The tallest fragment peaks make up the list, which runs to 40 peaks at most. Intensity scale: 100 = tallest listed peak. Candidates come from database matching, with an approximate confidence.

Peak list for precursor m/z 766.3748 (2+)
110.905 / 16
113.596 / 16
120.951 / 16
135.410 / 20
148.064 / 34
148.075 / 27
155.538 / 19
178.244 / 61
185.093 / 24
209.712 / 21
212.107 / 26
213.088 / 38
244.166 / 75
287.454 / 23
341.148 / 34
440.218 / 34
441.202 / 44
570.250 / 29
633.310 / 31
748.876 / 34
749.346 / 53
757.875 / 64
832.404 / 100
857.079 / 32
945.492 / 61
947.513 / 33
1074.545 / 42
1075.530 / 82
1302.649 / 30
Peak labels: 212.107 is b2-18; 213.088 is b2-17; 244.166 is y2; 341.148 is b3-18; 440.218 is b4-18; 441.202 is b4-17; 570.250 is b5-17; 633.310 is y5; 757.875 is prec-17^2; 832.404 is y7; 945.492 is y8; 1074.545 is y9; 1302.649 is y11
Assignment: QTEVELAQC(cam)QTPK (99%)
Elemental formula: C63H106N18O24S | Monoisotopic mass: 1530.7348 Da | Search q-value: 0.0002 | Organism: Caenorhabditis elegans | Precursor neutral mass: 1530.735 Da | Residues whose order the peaks leave open: Q1-T2, E3-V4, A7-Q8, C9-T11, P12-K13

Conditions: This one is from Caenorhabditis elegans. Recorded for this sample: material: whole body; genotype: wild type; treatment: Pseudomonas lurida MYb11; time: 12 h post L4 (young adult); medium: peptone-free medium plates. The proteins were cleaved with trypsin. The spectra come from Orbitrap Fusion Lumos, and fragmentation was by HCD.